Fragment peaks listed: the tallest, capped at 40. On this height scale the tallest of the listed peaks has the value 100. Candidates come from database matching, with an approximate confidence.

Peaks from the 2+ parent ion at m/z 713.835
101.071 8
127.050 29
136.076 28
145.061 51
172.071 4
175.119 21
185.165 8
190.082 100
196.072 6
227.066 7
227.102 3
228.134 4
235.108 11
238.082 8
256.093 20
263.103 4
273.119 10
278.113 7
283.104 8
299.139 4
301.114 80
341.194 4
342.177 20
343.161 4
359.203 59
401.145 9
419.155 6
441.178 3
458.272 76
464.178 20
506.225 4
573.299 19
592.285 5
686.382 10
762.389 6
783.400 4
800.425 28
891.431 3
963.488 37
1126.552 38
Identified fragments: 175.119 y1 +R | 359.203 y3 +PS | 458.272 y4 +V | 573.299 y5 +D | 686.382 y6 +I | 800.425 y7 +N | 963.488 y8 +Y | 1126.552 y9 +Y | 301.114 b2 +(+57.02)-DQ | 464.178 b3 +Y | 341.194 y3-H2O | 342.177 y3-NH3 | 783.400 y7-NH3 | 283.104 b2-H2O | 145.061 a1 | 273.119 a2 | 228.134 internal NI | 278.113 internal YN | 343.161 internal NID | 441.178 internal YYN | 506.225 internal YNID | 101.071 immonium Q | 136.076 immonium Y
Proposed peptide: (+57.02)-DQYYNIDVPSR
Estimated confidence: 70%
Neutral mass: 1425.655 Da

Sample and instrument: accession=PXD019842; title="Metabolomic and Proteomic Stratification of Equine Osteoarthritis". Organism(s): Equus caballus. Recorded for this sample: material: synovial fluid; extract: ProteoMiner depleted. Digested with trypsin. Mass spectrometer used: Q Exactive.